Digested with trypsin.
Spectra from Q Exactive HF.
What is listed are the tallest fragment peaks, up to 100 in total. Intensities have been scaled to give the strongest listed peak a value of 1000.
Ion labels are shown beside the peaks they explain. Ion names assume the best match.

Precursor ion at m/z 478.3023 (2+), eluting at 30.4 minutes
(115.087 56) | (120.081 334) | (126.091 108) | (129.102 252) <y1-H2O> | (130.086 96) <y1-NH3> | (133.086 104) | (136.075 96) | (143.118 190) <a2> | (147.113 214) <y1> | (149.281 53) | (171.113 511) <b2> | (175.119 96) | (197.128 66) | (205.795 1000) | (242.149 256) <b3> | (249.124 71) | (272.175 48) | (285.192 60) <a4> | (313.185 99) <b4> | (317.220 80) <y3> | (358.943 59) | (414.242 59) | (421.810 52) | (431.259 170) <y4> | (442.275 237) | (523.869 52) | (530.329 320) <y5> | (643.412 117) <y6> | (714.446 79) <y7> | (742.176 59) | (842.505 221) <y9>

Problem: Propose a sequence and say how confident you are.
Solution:
1) LGAAIVNGLK | firm, 99%

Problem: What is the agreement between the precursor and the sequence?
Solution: The computed m/z is 478.3004; the error is therefore +4.0 ppm.